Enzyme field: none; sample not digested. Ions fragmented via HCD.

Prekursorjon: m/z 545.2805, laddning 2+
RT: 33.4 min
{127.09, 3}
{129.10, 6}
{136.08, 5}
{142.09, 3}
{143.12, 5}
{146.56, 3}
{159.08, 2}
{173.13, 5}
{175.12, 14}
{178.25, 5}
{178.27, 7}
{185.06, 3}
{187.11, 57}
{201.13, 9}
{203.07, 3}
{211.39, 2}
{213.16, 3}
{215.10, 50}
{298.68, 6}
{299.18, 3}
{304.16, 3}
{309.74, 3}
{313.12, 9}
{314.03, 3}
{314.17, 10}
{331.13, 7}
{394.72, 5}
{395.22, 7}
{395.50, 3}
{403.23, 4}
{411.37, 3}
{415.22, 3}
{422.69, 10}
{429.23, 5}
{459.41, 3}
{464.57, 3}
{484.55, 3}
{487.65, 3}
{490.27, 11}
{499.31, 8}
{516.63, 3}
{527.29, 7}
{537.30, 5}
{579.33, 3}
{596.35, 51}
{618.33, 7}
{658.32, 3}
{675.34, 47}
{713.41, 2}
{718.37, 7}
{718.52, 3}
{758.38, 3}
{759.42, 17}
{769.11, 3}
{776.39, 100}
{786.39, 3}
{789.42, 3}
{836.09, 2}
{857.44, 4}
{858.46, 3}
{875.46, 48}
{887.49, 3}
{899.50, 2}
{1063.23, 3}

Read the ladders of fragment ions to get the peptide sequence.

The neutral mass calculated from the precursor m/z 545.2805 and charge 2+ is 1088.546 Da.

Starting from water plus a proton (19.018), the y series reads from the C-terminus:
y1 175.12: +156.10 = R
y2 304.16: +129.04 = E
y3 403.23: +99.07 = V
y4 490.27: +87.04 = S
y5 618.33: +128.06 = Q
y6 675.34: +57.01 = G
y7 776.39: +101.05 = T
y8 875.46: +99.07 = V
Last y ion to whole peptide (MH+): 214.09 = a gap that fits D + V (order open)

b series read N-terminus first; origin at a proton (1.007):
b2 215.10: +214.09 = a gap that fits D + V (order open)
b3 314.17: +99.07 = V
b4 415.22: +101.05 = T
b(n) 786.39: +371.17 = a gap that this step does not resolve
Beyond the last b ion, up to the whole peptide (MH+, less water): 285.15 = a gap that fits E + R, or V + W (order open)

Together the steps give {214.09}VTGQSVER, with each open stretch written as its mass.

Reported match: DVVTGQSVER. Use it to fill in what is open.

The gap of 214.09 is DV, calculated 214.095.
The whole peptide comes to 1088.546 Da, against 1088.546 measured.

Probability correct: 99%
Fragment annotation:
159.08	internal TG
173.13	internal VT-CO
175.12	y1+
187.11	a2+
201.13	internal VT
215.10	b2+
304.16	y2+
314.17	b3+
403.23	y3+
415.22	b4+
429.23	y8-H2O++
490.27	y4+
618.33	y5+
658.32	y6-NH3+
675.34	y6+
758.38	y7-H2O+
776.39	y7+
786.39	b8+
857.44	y8-H2O+
875.46	y8+